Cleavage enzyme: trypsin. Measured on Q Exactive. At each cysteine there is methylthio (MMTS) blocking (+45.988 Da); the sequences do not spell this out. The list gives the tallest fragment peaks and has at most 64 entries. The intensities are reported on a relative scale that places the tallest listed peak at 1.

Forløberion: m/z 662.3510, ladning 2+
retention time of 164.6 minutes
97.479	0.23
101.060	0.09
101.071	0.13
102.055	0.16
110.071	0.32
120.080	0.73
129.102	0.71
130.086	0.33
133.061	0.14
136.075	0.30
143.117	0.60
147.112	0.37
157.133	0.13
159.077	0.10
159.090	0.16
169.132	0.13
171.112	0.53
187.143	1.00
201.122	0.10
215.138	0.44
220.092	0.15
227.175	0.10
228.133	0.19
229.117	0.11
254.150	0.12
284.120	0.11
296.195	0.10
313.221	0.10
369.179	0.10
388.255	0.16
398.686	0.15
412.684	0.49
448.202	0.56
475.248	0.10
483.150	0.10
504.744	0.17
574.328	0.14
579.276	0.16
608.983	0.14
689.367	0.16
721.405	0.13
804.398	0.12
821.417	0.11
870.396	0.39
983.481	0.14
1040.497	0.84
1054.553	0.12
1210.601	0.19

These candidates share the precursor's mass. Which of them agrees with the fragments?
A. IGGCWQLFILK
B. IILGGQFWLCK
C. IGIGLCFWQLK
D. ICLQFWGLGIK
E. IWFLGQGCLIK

Answer: C

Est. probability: 0.99
Fragment matches: y8 = 1040.497 | imm. F = 120.080 | y1-18 = 129.102 | a2 = 143.117 | b2 = 171.112 | y6 = 870.396 | y1 = 147.112 | y1-17 = 130.086 | y10 = 1210.601 | internal GIG = 228.133 | y3 = 388.255 | imm. W = 159.090 | y4 = 574.328 | y7 = 983.481 | y5 = 721.405 | imm. Q = 101.071 | internal CFW = 483.150